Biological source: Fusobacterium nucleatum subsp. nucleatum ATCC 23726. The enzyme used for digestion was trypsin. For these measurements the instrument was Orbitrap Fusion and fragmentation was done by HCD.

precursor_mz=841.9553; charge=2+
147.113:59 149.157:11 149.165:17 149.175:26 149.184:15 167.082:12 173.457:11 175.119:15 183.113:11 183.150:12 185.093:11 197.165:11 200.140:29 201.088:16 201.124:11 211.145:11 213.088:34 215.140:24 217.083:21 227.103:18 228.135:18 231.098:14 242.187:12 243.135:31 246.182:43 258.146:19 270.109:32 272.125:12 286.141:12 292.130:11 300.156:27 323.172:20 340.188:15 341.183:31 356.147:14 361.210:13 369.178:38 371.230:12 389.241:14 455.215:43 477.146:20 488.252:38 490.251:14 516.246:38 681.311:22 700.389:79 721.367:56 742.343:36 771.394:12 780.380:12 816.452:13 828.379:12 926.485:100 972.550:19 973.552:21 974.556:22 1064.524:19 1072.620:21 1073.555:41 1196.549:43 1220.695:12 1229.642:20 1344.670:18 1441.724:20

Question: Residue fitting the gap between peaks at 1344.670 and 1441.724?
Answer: With a residue mass of 97.053, proline (P) matches the gap of 97.054.

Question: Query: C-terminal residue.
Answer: The residue is lysine (K).

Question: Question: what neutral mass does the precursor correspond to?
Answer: 1681.896 Da, which is the difference m/z − 1.00728 multiplied by 2.

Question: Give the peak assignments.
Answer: y_1 +K (147.113), y_2 +V (246.182), y_3 +D (361.210), y_4 +E (490.251), y_6 +PL (700.389), y_8 +PE (926.485), y_9 +F (1073.555), y_11 +GV (1229.642), y_12 +N[+0.9840] (1344.670), y_13 +P (1441.724), y_13++ (721.367), b_2 +KI (242.187), internal PN[+0.9840]G (270.109), internal N[+0.9840]GV (272.125), internal EPL (340.188), internal PN[+0.9840]GV (369.178), internal PLED (455.215), internal PN[+0.9840]GVF (516.246), internal PEPLED (681.311)

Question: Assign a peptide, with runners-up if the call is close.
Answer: KIPN[+0.9840]GVFPEPLEDVK
Chance of being right: 0.99
Also possible: none in contention

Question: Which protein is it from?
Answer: BD-FAE-like domain-containing protein (HMPREF0397_0856, D5RCC1), residues 109 to 123.

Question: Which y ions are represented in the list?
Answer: y1, y2, y3, y4, y6, y8, y9, y11, y12 and y13.

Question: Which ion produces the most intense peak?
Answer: m/z 926.485 is y_8: the last 8 residues (PEPLEDVK), charge 1+.